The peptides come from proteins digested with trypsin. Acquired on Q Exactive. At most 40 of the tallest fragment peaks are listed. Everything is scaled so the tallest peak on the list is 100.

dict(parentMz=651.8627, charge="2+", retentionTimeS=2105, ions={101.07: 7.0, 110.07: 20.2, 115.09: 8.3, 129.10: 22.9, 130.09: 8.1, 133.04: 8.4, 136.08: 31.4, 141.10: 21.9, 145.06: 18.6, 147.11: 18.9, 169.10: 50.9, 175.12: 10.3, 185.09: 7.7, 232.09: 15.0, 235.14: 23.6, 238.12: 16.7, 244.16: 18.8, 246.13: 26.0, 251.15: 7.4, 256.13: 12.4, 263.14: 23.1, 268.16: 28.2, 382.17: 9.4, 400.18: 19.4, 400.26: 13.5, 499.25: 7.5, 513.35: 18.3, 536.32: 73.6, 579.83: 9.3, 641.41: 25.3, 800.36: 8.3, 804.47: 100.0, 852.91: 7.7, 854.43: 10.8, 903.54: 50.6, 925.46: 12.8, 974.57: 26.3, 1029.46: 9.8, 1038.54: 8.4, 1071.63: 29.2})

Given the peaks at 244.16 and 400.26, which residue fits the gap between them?
A residue mass of 156.10, that of arginine (R), matches the observed gap of 156.10.

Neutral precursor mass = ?
Take the m/z, subtract 1.00728, multiply what remains by 2, and you get 1301.711 Da.

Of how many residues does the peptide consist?
A total of 12 residues.

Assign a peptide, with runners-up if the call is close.
SGSPAVYQLRPK (99%)

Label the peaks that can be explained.
804.47 (y6) | 536.32 (y9 2+) | 169.10 (int(PA)) | 903.54 (y7) | 136.08 (Imm-Y) | 1071.63 (y9) | 268.16 (int(PAV)) | 974.57 (y8) | 641.41 (y5) | 235.14 (int(VY-CO)) | 263.14 (int(VY)) | 129.10 (y1-H2O) | 141.10 (int(PA-CO)) | 400.18 (b5) | 147.11 (y1) | 244.16 (y2) | 145.06 (b2) | 513.35 (y4) | 238.12 (int(SPA-H2O)) | 232.09 (b3) | 400.26 (y3) | 256.13 (int(SPA)) | 382.17 (b5-H2O) | 579.83 (y10 2+) | 130.09 (y1-NH3) | 185.09 (int(SP)) | 499.25 (b6) | 101.07 (Imm-Q)

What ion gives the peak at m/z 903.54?
You are looking at y7 at m/z 903.54, which corresponds to the last 7 residues (VYQLRPK), charge 1+.

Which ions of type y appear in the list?
y1, y2, y3, y4, y5, y6, y7, y8, y9 and y10.

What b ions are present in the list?
b2, b3, b5 and b6.

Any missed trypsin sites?
None were missed.